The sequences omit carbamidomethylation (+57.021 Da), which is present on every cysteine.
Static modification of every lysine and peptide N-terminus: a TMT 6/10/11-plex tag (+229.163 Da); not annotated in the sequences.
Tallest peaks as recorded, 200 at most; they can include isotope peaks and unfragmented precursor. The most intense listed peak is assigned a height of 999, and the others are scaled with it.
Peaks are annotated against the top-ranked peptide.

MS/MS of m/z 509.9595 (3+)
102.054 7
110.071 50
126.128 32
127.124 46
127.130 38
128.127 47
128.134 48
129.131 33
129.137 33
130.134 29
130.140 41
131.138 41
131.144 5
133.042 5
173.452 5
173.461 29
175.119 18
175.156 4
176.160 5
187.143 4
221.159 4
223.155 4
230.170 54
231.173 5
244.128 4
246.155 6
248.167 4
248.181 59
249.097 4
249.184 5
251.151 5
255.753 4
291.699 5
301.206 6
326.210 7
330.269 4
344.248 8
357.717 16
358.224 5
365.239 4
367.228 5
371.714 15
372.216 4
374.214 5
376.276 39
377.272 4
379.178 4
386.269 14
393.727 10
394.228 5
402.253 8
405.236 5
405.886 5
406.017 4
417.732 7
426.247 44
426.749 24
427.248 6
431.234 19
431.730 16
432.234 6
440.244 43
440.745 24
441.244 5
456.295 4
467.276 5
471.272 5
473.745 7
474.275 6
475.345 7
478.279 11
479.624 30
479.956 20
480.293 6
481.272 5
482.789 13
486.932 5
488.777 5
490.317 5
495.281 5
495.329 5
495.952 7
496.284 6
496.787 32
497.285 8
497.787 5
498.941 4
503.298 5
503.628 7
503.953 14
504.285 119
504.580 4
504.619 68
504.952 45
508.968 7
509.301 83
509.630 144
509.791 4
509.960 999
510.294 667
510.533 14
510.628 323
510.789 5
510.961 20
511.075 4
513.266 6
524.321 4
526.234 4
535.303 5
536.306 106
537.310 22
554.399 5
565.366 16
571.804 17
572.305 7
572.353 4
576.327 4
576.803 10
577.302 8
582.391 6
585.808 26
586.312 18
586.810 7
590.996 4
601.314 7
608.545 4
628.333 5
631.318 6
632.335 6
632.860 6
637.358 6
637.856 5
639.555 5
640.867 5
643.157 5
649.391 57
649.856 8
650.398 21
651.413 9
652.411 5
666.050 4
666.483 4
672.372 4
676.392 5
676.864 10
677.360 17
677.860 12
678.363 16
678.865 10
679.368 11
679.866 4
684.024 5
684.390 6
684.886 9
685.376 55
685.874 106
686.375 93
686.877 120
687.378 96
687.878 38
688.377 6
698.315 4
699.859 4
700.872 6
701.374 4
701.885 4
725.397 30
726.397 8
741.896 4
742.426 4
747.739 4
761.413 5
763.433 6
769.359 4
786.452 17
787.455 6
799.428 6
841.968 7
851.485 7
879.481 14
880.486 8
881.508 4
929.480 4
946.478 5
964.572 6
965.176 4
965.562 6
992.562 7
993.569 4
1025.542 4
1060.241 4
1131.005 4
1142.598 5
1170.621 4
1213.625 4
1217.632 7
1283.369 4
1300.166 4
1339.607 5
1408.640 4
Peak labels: 376.28 -> y1 | 536.31 -> y2 | 649.39 -> y3 | 786.45 -> y4 | 393.73 -> y4++ | 946.48 -> y5 | 473.75 -> y5++ | 1142.60 -> y7 | 571.80 -> y7++ | 386.27 -> b1 | 582.39 -> b3 | 291.70 -> b3++ | 742.43 -> b4 | 371.71 -> b4++ | 879.48 -> b5 | 440.24 -> b5++ | 992.56 -> b6 | 496.79 -> b6++ | 576.80 -> b7++ | 565.37 -> b3-NH3 | 725.40 -> b4-NH3 | 431.23 -> b5-H2O++ | 431.73 -> b5-NH3++ | 554.40 -> a3 | 851.49 -> a5 | 964.57 -> a6 | 503.95 -> p-H2O+++ | 504.29 -> p-NH3+++ | 509.96 -> p+++ | 223.16 -> int HL-CO | 251.15 -> int HL | 110.07 -> imm. H | 133.04 -> imm. C(cam) | 230.17 -> tag ion | 126.13 -> reporter ion | 127.12 -> reporter ion | 127.13 -> reporter ion | 128.13 -> reporter ion | 128.13 -> reporter ion | 129.13 -> reporter ion | 129.14 -> reporter ion | 130.13 -> reporter ion | 130.14 -> reporter ion | 131.14 -> reporter ion | 131.14 -> reporter ion | 231.17 -> tag ion isotope | 372.22 -> b4++ isotope | 394.23 -> y4++ isotope | 432.23 -> b5-NH3++ isotope | 440.75 -> b5++ isotope | 441.24 -> b5++ 2nd isotope | 497.29 -> b6++ isotope | 497.79 -> b6++ 2nd isotope | 504.62 -> p-NH3+++ isotope | 504.95 -> p-NH3+++ 2nd isotope | 510.29 -> p+++ isotope | 510.63 -> p+++ 2nd isotope | 510.96 -> p+++ 3rd isotope | 537.31 -> y2 isotope | 572.31 -> y7++ isotope | 577.30 -> b7++ isotope | 650.40 -> y3 isotope | 726.40 -> b4-NH3 isotope | 787.46 -> y4 isotope | 880.49 -> b5 isotope | 993.57 -> b6 isotope
Sequence: RPVCHLCK
Estimated confidence: high
Mods: only the fixed ones | Formula: C60[13C]8H116N18[15N]2O15S2 | Calculated monoisotopic mass: 1526.8580 Da | Bond coverage: 6 of 7 | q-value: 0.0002 | Protein: E3 ubiquitin-protein ligase TRIM36 (TRIM36, Q9NQ86) | Protein's organism: Homo sapiens | Residues the ladder does not order: P2-V3

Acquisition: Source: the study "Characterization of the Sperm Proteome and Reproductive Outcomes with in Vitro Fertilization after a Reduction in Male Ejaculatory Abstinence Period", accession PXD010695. Taxonomy: Homo sapiens. Conditions of this sample: material: sperm from semen; clinical group: normal. Protease used: trypsin. Instrument: Orbitrap Fusion; fragmentation: HCD.